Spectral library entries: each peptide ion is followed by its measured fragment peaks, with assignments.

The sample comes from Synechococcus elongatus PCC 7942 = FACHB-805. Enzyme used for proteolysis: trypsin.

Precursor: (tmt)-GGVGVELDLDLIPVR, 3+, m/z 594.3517
110.072	9	?
120.081	21	?
136.076	89	?
158.092	9	y1-NH3
169.134	14	internal PV-CO
175.119	61	y1
197.129	22	internal PV
201.124	30	internal VE-CO
215.139	8	?
225.123	9	?
227.103	8	?
229.118	33	internal VE
230.170	39	whole tag
248.181	10	?
301.208	12	?
342.202	8	internal VEL
343.255	8	?
344.146	13	internal DLD
344.213	9	b2
354.214	45	y3-NH3
359.240	15	?
371.240	72	y3
392.182	7	?
393.234	8	?
394.237	10	?
414.292	14	?
415.286	14	a3
443.282	20	b3
457.229	10	internal VELD
474.267	8	?
484.324	35	y4
493.305	24	?
500.303	100	b4
543.334	36	?
543.371	16	?
561.360	7	?
563.269	13	?
566.358	8	?
571.377	33	a5
587.351	10	?
597.408	58	y5
599.372	68	b5
646.361	26	?
656.417	10	?
656.455	14	?
662.338	16	?
664.316	9	?
700.419	16	a6
712.435	56	y6
728.414	92	b6
743.449	8	?
787.467	13	?
812.468	7	?
825.400	8	?
825.520	22	y7
830.482	8	?
841.499	9	b7
882.552	8	?
940.546	27	y8
956.526	37	b8
1053.514	8	?
1053.635	7	y9
1054.515	13	?
1184.636	18	b10
Confidence: 99%